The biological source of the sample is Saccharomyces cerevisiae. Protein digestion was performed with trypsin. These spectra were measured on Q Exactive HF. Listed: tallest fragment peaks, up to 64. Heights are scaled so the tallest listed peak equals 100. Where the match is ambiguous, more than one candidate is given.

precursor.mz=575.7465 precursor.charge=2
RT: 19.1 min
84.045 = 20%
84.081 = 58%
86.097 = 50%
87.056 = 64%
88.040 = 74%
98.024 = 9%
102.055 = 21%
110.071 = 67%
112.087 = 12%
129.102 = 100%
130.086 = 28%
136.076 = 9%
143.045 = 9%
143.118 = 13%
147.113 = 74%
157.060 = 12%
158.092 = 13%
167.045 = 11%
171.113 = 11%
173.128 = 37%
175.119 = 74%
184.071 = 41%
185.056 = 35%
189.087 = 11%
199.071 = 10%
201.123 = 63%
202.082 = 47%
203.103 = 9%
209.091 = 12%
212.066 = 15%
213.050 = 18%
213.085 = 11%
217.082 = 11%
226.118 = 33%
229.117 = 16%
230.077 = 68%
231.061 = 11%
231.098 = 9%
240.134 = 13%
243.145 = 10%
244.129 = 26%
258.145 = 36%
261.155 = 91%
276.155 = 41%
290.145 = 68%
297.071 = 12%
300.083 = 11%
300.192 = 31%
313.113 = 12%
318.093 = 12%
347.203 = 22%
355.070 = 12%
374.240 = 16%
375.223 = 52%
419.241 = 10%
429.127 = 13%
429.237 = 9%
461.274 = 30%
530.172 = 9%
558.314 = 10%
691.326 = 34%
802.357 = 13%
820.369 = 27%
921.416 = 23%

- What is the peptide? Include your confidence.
  NDTEDDSINK
Posterior probability: 99%

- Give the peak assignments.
  129.102 is y1-H2O; 261.155 is y2; 88.040 is D immonium; 147.113 is y1; 230.077 is b2; 87.056 is a1; 84.081 is K-NH3 immonium; 86.097 is L/I immonium; 202.082 is a2; 691.326 is y6; 461.274 is y4; 130.086 is y1-NH3; 820.369 is y7; 244.129 is y2-NH3; 921.416 is y8; 102.055 is E immonium; 84.045 is E-H2O immonium; 213.050 is b2-NH3; 374.240 is y3; 212.066 is b2-H2O; 802.357 is y7-H2O; 318.093 is int DDS; 313.113 is b3-H2O; 300.083 is int DDS-H2O; 243.145 is y2-H2O